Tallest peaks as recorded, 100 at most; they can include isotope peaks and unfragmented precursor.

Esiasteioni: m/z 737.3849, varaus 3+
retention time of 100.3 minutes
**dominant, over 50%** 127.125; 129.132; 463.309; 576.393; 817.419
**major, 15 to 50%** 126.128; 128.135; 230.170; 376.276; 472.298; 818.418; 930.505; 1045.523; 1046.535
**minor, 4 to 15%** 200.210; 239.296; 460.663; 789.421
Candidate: (tmt)-EIESEIDSEMELISK(tmt)
Reliability: very high
Modified residues: a TMT 6/10/11-plex tag on the N-terminus and a TMT 6/10/11-plex tag on K15; Chemical formula: C89[13C]8H162N18[15N]2O35S; Monoisotopic mass: 2209.1441 Da; Matched intensity: 94%; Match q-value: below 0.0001; Protein: DNA replication licensing factor MCM6 (mcm6, A3KMS0); Position in protein: 762-776; Order taken from the database: E1-I2, E3-E5, S8-L12
Peak assignments:
- 126.13: reporter ion
- 127.13: reporter ion
- 128.14: reporter ion
- 129.13: reporter ion
- 230.17: intact tag
- 376.28: y1
- 463.31: y2
- 472.30: b2
- 576.39: y3
- 789.42: a5
- 817.42: b5
- 818.42: b5 iso1
- 930.51: b6
- 1045.52: b7
- 1046.54: b7 iso1

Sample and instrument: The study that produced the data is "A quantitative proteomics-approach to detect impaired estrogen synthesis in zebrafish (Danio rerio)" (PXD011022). The specimen is from Danio rerio. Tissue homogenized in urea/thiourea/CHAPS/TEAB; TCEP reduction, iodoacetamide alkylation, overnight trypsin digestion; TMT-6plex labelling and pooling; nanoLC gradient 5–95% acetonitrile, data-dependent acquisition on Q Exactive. Recorded for this sample: material: testis; time: 21 days exposure. The proteins underwent trypsin digestion. Acquisition instrument: Q Exactive.